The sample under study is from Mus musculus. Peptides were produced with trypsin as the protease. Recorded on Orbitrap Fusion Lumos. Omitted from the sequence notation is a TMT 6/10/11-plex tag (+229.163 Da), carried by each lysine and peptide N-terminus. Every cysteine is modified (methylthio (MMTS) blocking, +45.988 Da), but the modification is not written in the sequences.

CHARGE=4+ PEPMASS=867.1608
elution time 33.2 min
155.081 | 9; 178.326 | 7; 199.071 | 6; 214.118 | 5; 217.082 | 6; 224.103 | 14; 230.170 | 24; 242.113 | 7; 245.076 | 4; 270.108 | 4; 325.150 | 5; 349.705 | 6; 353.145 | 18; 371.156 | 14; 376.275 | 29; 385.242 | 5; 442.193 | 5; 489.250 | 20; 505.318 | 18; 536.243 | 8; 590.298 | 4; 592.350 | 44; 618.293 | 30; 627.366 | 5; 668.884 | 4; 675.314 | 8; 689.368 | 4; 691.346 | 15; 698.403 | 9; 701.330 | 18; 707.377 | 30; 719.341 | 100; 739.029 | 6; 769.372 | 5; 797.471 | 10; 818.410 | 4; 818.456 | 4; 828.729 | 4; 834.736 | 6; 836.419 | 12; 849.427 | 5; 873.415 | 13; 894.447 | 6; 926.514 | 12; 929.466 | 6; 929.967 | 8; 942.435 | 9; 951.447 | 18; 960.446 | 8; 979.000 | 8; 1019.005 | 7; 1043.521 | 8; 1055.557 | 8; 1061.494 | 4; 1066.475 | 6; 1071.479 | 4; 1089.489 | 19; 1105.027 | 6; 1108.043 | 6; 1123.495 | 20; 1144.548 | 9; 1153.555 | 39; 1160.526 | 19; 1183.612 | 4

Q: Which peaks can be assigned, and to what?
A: 719.341 b5 | 592.350 y3 | 1153.555 y17++ | 618.293 b4 | 707.377 y4 | 376.275 y1 | 230.170 whole tag | 489.250 b3 | 1123.495 y8 | 1160.526 b10 | 1089.489 b9 | 701.330 b5-H2O | 505.318 y2 | 951.447 y6 | 691.346 a5 | 371.156 internal-PGSE | 224.103 internal-PGS-H2O | 873.415 b7 | 836.419 y5 | 797.471 internal-PGDKAV | 698.403 internal-PGDKA | 942.435 b8-H2O | 155.081 internal-PG | 1144.548 y17-H2O++ | 979.000 b16++ | 960.446 b8 | 929.967 b15++ M+1 | 1043.521 b17++ | 242.113 internal-PGS | 1019.005 y14++ | 1066.475 y7 | 929.466 b15++ | 1105.027 y16++ | 217.082 internal-SE | 1108.043 b18++ | 199.071 internal-SE-H2O | 627.366 internal-PGDK | 769.372 y17+++ | 442.193 internal-PGSEA | 590.298 a4 | 245.076 internal-DE | 689.368 y4-H2O | 818.410 y5-H2O | 1061.494 a9 | 1071.479 b9-H2O | 270.108 internal-PGD

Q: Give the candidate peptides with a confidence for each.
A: SGDETPGSEAPGDKAVEEQGDDQ(deam)DSEK (99%)

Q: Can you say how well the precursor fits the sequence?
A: By calculation the m/z is 867.1613, which means an error of -0.5 ppm.